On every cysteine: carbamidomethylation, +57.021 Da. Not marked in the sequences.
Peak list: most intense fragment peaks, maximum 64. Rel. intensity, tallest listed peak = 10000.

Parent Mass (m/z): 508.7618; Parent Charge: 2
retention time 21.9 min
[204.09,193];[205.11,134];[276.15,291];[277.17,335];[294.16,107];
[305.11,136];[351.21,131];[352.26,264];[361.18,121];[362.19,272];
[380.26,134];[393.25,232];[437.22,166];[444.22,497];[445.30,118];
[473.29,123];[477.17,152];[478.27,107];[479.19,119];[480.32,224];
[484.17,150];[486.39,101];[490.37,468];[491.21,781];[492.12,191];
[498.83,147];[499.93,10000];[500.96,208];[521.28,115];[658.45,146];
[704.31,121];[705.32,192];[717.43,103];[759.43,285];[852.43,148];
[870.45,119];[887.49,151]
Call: EQTHQVFK - 99%
Modifications: none | Formula: C45H69N13O14 | Precursor mass error: +0.3 ppm | Explained intensity: 69% | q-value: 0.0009 | Protein match: 2-iminobutanoate/2-iminopropanoate deaminase (HNR31_003520, A0A7V9Z9V0) | Position in protein: 47-54 | Measured neutral mass: 1015.509 Da
Ions assigned:
[204.09,193] none;[205.11,134] none;[276.15,291] y2-H2O;[277.17,335] y2-NH3;[294.16,107] none;
[305.11,136] none;[351.21,131] none;[352.26,264] none;[361.18,121] none;[362.19,272] b6++;
[380.26,134] none;[393.25,232] y3;[437.22,166] none;[444.22,497] y7++;[445.30,118] none;
[473.29,123] none;[477.17,152] none;[478.27,107] none;[479.19,119] none;[480.32,224] none;
[484.17,150] none;[486.39,101] none;[490.37,468] none;[491.21,781] none;[492.12,191] none;
[498.83,147] none;[499.93,10000] precursor-H2O++;[500.96,208] none;[521.28,115] none;[658.45,146] none;
[704.31,121] none;[705.32,192] none;[717.43,103] none;[759.43,285] y6;[852.43,148] none;
[870.45,119] none;[887.49,151] none

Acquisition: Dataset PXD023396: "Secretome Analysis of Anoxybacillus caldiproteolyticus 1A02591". The sample material stems from Thermaerobacillus caldiproteolyticus. Experimental condition: strain: 1A02591; material: culture supernatant (secretome); medium: casein medium (0.3% casein, 0.2% yeast extract, artificial seawater, pH 7.5); time: 12 h growth at 55°C; extract: TCA/acetone precipitated proteins, trypsin digest; genome: JAEILW000000000. Enzyme: trypsin. Spectra were recorded on LTQ Orbitrap Elite using CID fragmentation. Fragments were measured at unit resolution, so match them within 0.5 m/z.